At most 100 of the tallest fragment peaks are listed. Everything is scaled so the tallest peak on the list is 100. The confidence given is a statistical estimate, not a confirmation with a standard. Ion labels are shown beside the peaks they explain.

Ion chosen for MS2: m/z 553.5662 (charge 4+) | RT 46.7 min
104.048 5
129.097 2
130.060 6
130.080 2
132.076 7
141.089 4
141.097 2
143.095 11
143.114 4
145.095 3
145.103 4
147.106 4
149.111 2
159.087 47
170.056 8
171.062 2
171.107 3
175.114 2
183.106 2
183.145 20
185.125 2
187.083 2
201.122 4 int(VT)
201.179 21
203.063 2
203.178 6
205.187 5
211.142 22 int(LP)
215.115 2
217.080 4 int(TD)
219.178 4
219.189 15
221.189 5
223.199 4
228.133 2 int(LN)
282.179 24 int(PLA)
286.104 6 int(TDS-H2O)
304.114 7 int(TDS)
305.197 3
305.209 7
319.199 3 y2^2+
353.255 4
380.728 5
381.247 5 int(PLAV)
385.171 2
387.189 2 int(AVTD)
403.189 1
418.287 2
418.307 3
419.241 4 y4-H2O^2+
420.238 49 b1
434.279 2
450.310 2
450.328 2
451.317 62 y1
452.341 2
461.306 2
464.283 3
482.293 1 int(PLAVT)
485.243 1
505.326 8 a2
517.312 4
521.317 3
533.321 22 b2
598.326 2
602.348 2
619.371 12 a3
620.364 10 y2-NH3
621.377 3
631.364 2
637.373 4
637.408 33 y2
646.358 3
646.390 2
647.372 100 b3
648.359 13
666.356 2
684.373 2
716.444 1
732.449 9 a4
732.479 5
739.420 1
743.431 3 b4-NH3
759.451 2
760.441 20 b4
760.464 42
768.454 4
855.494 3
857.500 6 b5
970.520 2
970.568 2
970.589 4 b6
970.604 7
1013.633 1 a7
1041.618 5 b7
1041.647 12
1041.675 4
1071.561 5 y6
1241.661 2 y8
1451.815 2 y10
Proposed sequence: [iTRAQ8plex]-DLNLPLAVTDSMWK[iTRAQ8plex]
Reliability: 0.99
Next best: nothing close
PTMs: an iTRAQ 8-plex tag on the N-terminus and an iTRAQ 8-plex tag on K14; Matched intensity: 54%; Bonds covered: 10 of 13; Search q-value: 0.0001; Order not shown by the fragments: T9-M12

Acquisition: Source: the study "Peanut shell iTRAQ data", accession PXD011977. Organism(s): Arachis hypogaea. Sample details: run type: fraction series; material: shell; extract: high-pH reversed-phase peptide fraction; itraq channels: mixed treatment conditions. The peptides come from proteins digested with trypsin. Measurements were performed with TripleTOF 5600 as the instrument.